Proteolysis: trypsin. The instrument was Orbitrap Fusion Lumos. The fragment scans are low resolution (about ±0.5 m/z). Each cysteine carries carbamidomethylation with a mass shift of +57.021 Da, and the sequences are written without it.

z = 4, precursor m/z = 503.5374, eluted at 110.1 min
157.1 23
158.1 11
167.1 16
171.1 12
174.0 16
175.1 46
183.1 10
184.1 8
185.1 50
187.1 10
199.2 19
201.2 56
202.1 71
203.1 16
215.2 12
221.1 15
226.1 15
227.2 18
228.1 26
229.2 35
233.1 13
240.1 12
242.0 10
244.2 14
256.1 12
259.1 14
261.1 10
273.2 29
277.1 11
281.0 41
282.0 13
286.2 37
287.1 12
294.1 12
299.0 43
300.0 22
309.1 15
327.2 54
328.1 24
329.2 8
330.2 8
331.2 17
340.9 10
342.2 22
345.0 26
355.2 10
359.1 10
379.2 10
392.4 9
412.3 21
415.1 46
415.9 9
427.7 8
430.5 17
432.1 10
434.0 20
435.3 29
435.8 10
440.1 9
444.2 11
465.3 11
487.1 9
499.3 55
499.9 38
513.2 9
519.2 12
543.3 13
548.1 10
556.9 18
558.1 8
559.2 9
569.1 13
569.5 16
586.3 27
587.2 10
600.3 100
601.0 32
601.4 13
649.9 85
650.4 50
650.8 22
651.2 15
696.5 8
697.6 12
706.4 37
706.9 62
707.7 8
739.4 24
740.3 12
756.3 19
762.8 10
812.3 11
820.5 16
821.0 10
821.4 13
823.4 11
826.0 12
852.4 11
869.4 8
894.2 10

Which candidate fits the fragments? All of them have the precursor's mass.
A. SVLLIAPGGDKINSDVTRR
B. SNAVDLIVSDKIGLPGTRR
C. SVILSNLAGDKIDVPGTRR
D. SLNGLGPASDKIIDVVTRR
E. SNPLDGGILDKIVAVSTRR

Option: B; peptide: SNAVDLIVSDKIGLPGTRR. b and y ion matches: 7 for A, 20 for B, 10 for C, 7 for D and 10 for E.

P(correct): 99%
Explained peaks: 175.1 y1+ | 331.2 y2+ | 586.3 y5+ | 556.9 y10++ | 649.9 y12++ | 706.9 y13++ | 820.5 y15++ | 202.1 b2+ | 273.2 b3+ | 739.4 y7-NH3+ | 185.1 b2-NH3+ | 355.2 b4-NH3+ | 600.3 b6+ or y11++ | 587.2 y5+ isotope | 740.3 y7-NH3+ isotope